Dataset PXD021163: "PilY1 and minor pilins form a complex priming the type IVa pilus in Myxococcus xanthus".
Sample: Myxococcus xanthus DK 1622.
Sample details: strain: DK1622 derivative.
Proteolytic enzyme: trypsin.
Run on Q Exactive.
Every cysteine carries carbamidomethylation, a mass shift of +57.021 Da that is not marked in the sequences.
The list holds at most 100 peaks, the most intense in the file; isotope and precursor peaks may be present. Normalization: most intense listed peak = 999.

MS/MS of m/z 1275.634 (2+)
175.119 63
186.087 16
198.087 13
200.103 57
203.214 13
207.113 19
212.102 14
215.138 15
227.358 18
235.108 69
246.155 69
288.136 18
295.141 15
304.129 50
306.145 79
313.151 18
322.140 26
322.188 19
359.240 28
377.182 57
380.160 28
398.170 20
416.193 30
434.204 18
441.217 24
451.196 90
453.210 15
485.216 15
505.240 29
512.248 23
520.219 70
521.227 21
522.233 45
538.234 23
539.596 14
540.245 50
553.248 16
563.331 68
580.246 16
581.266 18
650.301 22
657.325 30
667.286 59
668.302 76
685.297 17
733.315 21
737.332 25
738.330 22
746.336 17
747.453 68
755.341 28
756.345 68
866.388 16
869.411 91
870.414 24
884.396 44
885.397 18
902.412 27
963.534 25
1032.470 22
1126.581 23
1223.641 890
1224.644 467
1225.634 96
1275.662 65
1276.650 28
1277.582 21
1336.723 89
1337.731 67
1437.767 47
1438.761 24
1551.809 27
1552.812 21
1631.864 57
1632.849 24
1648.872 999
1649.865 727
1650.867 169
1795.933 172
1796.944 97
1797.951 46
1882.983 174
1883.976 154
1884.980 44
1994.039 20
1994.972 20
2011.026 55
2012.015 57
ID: YASFAQSFPNTIPYSEALGFIAR
Reliability: very strong, 99%
Modified residues: none
Monoisotopic mass: 2549.2591 Da
Intensity explained: 84%
Bond coverage: 17 of 22
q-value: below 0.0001
Taxon: Myxococcus xanthus
Observed mass: 2549.253 Da
Labelled peaks: y1+ at 175.12, int(AQ) at 200.10, a2+ at 207.11, int(PN) at 212.10, int(TI) at 215.14, b2+ at 235.11, y2+ at 246.16, int(ASF-H2O) at 288.14, int(PNT-H2O) at 295.14, b3-H2O+ at 304.13, int(ASF) at 306.15, int(PNT) at 313.15, b3+ at 322.14, y3+ at 359.24, int(ASFA) at 377.18, int(SFAQ) at 434.20, b4-H2O+ at 451.20, a5+ at 512.25, b5-H2O+ at 522.23, b5+ at 540.25, y5+ at 563.33, b6-H2O+ at 650.30, b6+ at 668.30, b7-H2O+ at 737.33, b7-H2O+ 13C at 738.33, y7+ at 747.45, b7+ at 755.34, b8-H2O+ at 884.40, b8-H2O+ 13C at 885.40, b8+ at 902.41, y9+ at 963.53, y10+ at 1126.58, y11+ at 1223.64, y11+ 13C at 1224.64, y12+ at 1336.72, y12+ 13C at 1337.73, y13+ at 1437.77, y13+ 13C at 1438.76, y14+ at 1551.81, y14+ 13C at 1552.81, y15-NH3+ at 1631.86, y15+ at 1648.87, y15+ 13C at 1649.87, y15+ 13C2 at 1650.87, y16+ at 1795.93, y16+ 13C at 1796.94, y16+ 13C2 at 1797.95, y17+ at 1882.98, y17+ 13C at 1883.98, y17+ 13C2 at 1884.98, y18+ at 2011.03, y18+ 13C at 2012.02